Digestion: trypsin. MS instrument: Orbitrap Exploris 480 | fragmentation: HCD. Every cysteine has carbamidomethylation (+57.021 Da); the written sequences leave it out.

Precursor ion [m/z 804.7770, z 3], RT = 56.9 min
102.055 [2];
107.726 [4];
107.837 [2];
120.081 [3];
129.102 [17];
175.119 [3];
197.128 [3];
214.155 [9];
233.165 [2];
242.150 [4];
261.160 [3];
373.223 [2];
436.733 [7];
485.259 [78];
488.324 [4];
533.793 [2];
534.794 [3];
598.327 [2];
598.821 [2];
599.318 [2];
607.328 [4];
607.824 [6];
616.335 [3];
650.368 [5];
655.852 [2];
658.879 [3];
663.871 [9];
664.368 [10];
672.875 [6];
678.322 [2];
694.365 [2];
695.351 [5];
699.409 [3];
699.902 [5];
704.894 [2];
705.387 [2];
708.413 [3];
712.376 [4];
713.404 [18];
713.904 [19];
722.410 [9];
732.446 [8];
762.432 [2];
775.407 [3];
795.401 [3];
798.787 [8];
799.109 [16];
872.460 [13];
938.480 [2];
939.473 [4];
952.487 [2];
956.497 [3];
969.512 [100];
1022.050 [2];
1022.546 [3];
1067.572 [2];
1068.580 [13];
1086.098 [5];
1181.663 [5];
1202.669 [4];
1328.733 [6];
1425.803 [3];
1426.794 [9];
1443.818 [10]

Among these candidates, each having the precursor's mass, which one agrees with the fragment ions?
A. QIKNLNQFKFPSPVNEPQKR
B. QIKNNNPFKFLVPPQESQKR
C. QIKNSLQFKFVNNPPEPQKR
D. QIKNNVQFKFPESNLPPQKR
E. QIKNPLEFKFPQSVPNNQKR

B = QIKNNNPFKFLVPPQESQKR. Counting the matched b and y ions gives 6 for A, 20 for B, 4 for C, 8 for D and 4 for E.

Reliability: 99%
Fragment ions:
* 102.055 = imm. E
* 120.081 = imm. F
* 175.119 = y1
* 197.128 = internal VP
* 214.155 = a2
* 233.165 = internal FL-CO
* 242.150 = b2
* 261.160 = internal FL
* 373.223 = internal PFK
* 436.733 = y7++
* 485.259 = y8++
* 488.324 = internal KFLV
* 533.793 = b9-H2O++
* 534.794 = y9++
* 598.327 = b5
* 607.328 = b10-H2O++
* 607.824 = b10-NH3++
* 616.335 = b10++
* 663.871 = b11-H2O++
* 664.368 = b11-NH3++
* 672.875 = b11++
* 694.365 = b6-H2O
* 695.351 = b6-NH3
* 712.376 = b6
* 713.404 = b12-H2O++
* 713.904 = b12-H2O++ isotope
* 722.410 = b12++
* 732.446 = internal PFKFLV
* 775.407 = y6
* 799.109 = prec-NH3+++
* 872.460 = y7
* 938.480 = b8-H2O
* 939.473 = b8-NH3
* 952.487 = y8-NH3
* 956.497 = b8
* 969.512 = y8
* 1022.050 = y17++
* 1022.546 = y17++ isotope
* 1067.572 = b9-NH3
* 1068.580 = y9
* 1086.098 = y18++
* 1181.663 = y10
* 1328.733 = y11
* 1425.803 = b12-H2O
* 1426.794 = b12-NH3
* 1443.818 = b12